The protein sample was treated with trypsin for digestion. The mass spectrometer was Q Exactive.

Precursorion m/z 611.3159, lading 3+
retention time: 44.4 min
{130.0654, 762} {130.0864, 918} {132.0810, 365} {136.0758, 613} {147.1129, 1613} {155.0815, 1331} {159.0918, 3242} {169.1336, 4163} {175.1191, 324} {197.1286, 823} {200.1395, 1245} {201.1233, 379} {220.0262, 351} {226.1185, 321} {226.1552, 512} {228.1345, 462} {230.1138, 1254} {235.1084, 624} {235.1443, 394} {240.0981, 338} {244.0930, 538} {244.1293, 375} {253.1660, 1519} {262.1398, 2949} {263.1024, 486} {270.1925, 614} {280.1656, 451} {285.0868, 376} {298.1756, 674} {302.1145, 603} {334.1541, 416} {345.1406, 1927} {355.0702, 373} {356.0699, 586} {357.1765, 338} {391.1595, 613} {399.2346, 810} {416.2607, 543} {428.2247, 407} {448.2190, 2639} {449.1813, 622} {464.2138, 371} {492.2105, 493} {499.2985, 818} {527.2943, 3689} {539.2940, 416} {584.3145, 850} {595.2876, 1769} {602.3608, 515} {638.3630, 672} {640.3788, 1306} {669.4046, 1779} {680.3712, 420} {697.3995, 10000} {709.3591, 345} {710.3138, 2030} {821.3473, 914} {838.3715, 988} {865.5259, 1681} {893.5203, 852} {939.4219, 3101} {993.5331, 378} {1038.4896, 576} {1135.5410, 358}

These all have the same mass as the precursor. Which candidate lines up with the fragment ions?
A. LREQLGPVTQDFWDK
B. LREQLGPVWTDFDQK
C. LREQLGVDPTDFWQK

LREQLGPVTQDFWDK, listed as A.

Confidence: 99%
Fragment matches:
697.3995	b6
169.1336	internal PV-CO
527.2943	b4
159.0918	imm W
939.4219	y7
262.1398	y2
448.2190	y3
710.3138	y5
345.1406	internal TQD
669.4046	a6
595.2876	y4
865.5259	a8
147.1129	y1
253.1660	b2-NH3
155.0815	internal GP
640.3788	b5
230.1138	internal TQ
838.3715	y6
130.0864	y1-NH3
821.3473	y6-NH3
893.5203	b8
197.1286	internal PV
499.2985	a4
399.2346	b3
298.1756	internal PVT
235.1084	internal DF-CO
449.1813	internal DFW
270.1925	b2
391.1595	internal QDF
302.1145	internal WD
1038.4896	y8
244.0930	internal QD
492.2105	internal TQDF
263.1024	internal DF
280.1656	internal PVT-H2O
680.3712	b6-NH3
334.1541	internal FW
201.1233	internal VT
244.1293	y2-H2O
1135.5410	y9